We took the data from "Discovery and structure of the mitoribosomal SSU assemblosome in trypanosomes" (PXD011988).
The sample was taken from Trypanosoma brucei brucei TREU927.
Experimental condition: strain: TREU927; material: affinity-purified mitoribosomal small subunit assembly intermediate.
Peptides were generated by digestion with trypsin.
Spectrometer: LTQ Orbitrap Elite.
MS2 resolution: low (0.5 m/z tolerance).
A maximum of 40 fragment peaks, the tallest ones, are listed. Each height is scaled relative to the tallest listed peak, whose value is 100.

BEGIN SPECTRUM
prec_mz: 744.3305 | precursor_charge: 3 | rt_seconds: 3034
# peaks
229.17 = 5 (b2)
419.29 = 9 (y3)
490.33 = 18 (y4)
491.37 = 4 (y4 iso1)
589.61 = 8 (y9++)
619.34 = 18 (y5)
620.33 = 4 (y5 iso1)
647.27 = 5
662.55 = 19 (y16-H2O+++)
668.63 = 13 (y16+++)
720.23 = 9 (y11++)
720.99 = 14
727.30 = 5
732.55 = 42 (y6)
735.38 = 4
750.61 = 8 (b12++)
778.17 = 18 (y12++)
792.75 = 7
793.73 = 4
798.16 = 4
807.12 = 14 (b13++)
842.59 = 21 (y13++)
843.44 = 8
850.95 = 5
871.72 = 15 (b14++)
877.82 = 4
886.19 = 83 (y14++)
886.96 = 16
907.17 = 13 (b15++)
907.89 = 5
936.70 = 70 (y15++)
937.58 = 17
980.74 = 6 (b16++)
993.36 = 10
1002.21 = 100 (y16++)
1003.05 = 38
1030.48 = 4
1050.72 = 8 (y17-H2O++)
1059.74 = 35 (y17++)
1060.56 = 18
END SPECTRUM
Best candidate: IDMTSEDFDRC(cam)ELEAFPR
Match confidence: secure
Alternatives: n/a
Molecular formula: C94H143N25O34S2
Precursor mass error: +1.2 ppm
Explained intensity: 76%
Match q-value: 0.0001
From protein: Uncharacterized protein (30M24.380, Q586P5)
Position in protein: 807-824